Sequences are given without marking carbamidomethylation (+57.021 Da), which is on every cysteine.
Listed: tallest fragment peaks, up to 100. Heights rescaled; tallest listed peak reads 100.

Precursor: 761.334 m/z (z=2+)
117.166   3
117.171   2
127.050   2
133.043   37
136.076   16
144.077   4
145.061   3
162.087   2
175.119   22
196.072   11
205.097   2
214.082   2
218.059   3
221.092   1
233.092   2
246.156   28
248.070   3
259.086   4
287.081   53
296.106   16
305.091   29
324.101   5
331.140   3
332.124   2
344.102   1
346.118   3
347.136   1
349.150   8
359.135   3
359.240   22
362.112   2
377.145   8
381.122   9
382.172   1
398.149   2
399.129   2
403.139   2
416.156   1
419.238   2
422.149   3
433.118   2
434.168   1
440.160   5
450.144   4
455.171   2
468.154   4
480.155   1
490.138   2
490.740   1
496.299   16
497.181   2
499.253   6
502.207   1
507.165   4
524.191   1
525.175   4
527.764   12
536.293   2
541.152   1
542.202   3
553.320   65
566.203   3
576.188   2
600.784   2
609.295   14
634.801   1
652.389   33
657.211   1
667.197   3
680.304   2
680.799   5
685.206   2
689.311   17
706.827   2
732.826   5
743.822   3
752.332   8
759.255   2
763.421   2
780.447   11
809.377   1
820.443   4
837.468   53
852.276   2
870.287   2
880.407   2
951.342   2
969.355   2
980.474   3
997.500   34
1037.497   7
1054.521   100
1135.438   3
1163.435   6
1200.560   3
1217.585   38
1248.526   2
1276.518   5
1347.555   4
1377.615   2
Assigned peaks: 175.119: y1 +R | 246.156: y2 +A | 359.240: y3 +L | 496.299: y4 +H | 553.320: y5 +G | 652.389: y6 +V | 780.447: y7 +Q | 837.468: y8 +G | 419.238: y8++ | 997.500: y9 +C | 499.253: y9++ | 1054.521: y10 +G | 527.764: y10++ | 1217.585: y11 +Y | 609.295: y11++ | 1377.615: y12 +C | 689.311: y12++ | 732.826: y13++ +S | 145.061: b2 +GS | 305.091: b3 +C | 468.154: b4 +Y | 525.175: b5 +G | 685.206: b6 +C | 870.287: b8 +GQ | 969.355: b9 +V | 1163.435: b11 +GH | 1276.518: b12 +L | 1347.555: b13 +A | 536.293: y5-NH3 | 763.421: y7-NH3 | 820.443: y8-NH3 | 980.474: y9-NH3 | 490.740: y9-NH3++ | 1037.497: y10-NH3 | 1200.560: y11-NH3 | 600.784: y11-NH3++ | 680.799: y12-NH3++ | 127.050: b2-H2O | 287.081: b3-H2O | 450.144: b4-H2O | 507.165: b5-H2O | 667.197: b6-H2O | 852.276: b8-H2O | 951.342: b9-H2O | 440.160: a4 | 497.181: a5 | 657.211: a6 | 1135.438: a11 | 1248.526: a12 | 752.332: p-H2O++ | 218.059: internal GC | 221.092: internal YG | 248.070: internal SC | 296.106: internal CY-CO | 324.101: internal CY | 346.118: internal CGQ | 381.122: internal CYG | 403.139: internal GCGQ | 541.152: internal CYGC | 133.043: immonium C(cam) | 136.076: immonium Y
First choice: GSCYGCGQVGHLAR (prob. 90%)
Mods: only the fixed ones
Formula: C61H96N22O20S2
Theoretical neutral mass: 1520.6613 Da
Cleavage: one end was not made by the enzyme
Order taken from the database: none

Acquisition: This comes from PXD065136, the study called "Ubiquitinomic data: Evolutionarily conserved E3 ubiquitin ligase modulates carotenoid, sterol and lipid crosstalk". Sample from Phaffia rhodozyma. Digestion of the proteins employed trypsin. These are HCD spectra acquired on Q Exactive HF-X.